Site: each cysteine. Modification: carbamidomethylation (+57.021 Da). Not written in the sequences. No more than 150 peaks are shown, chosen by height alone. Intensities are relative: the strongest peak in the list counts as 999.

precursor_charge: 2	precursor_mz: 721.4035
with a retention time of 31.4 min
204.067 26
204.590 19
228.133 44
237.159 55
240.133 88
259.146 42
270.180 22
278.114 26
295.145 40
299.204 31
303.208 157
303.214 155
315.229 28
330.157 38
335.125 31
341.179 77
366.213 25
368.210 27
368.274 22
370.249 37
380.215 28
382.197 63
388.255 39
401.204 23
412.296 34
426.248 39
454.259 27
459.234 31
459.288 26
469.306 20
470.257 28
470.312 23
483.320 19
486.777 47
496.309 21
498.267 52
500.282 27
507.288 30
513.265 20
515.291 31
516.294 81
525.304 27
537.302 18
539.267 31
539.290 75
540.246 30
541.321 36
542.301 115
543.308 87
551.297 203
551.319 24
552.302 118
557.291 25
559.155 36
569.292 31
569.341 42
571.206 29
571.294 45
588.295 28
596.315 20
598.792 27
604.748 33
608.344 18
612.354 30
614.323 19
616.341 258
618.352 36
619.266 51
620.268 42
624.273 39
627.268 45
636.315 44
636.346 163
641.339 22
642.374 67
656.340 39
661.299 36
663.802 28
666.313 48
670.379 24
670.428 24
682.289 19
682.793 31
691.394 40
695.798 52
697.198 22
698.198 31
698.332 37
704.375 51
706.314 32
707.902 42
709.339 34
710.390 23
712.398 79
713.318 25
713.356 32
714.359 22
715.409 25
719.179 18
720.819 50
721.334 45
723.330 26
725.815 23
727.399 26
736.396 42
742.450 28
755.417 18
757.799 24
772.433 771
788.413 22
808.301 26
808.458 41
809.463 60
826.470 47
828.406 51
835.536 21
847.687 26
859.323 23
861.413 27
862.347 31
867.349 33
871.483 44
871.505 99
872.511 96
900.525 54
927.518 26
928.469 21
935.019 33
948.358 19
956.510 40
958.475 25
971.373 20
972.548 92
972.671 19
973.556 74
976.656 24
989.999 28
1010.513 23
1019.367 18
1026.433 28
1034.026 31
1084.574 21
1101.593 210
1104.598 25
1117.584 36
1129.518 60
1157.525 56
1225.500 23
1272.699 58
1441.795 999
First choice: GLGLETVGVTPDKR
P(correct): 99%
Mods: none; Molecular formula: C62H108N18O21; Theoretical neutral mass: 1440.7936 Da; Precursor mass error: -0.8 ppm; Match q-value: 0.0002; From protein: Dihydrolipoyl dehydrogenase (CCNA_00346, A0A0H3C3C8); Protein's organism: Caulobacter vibrioides; Stretches of unproven order: G1-L2, P11-D12, K13-R14
Identified fragments: 1441.80: p, 772.43: y_7, 616.34: y_5, 1101.59: y_10, 551.30: y_10++, 636.35: y_12++, 303.21: y_2, 542.30: y_10-H2O++, 871.51: y_8, 872.51: y_8 isotope, 972.55: y_9, 712.40: p-H2O++, 341.18: int(PDK), 973.56: y_9 isotope, 498.27: y_4-NH3, 486.78: y_9++, 826.47: b_9, 228.13: b_3, 808.46: b_9-H2O, 515.29: y_4, 470.26: b_5, 727.40: b_8, 927.52: b_10, 715.41: y_6, 670.38: b_7, 401.20: int(GLET), 1084.57: y_10-NH3, 755.42: y_7-NH3

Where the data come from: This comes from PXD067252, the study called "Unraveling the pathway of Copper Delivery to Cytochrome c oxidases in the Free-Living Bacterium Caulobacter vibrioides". Organism: Caulobacter vibrioides NA1000. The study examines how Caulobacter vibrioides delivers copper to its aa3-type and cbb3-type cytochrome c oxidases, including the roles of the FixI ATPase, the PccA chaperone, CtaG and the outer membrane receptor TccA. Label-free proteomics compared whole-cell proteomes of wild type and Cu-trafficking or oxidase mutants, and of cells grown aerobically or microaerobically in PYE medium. Sample details: strain: NA1000; material: whole cells. Peptides were produced with trypsin as the protease. Source instrument: timsTOF Pro.